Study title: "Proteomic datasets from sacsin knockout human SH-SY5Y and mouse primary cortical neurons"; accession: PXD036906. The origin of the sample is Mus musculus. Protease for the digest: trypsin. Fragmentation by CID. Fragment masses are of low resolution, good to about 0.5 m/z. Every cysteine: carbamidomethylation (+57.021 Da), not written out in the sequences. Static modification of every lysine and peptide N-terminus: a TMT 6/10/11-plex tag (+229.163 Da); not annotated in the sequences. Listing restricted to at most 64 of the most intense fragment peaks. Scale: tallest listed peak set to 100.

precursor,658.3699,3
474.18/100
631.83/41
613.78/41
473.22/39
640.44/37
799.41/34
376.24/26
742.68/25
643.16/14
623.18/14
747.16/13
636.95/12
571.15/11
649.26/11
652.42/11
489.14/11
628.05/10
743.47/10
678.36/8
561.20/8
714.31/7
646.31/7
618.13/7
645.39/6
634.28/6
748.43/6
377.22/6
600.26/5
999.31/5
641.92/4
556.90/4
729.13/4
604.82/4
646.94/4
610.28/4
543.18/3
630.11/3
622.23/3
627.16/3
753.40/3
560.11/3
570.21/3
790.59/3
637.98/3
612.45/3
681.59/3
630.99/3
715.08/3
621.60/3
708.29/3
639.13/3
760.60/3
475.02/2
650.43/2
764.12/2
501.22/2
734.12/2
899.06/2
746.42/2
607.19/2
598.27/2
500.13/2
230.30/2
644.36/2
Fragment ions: 376.24: y1 +K; 489.14: y2 +L; 618.13: y3 +E; 747.16: y4 +E; 714.31: b4; 999.31: b7 +GEV; 613.78: b9++ +NI; 799.41: b12++ +EEL; 678.36: b10++ or y10-H2O++; 742.68: b11++ or y11-H2O++; 652.42: precursor-H2O+++; 377.22: y1 isotope
Peptide: QLENGEVNIEELK - 99%
Modifications: only the fixed ones; Elemental formula: C80[13C]8H147N19[15N]2O29; Theoretical neutral mass: 1972.0883 Da; Intensity explained: 31%; Bond coverage: 6 of 12; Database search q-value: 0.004; Organism: Mus musculus; Residues the ladder does not order: Q1-N4, G5-V7, N8-I9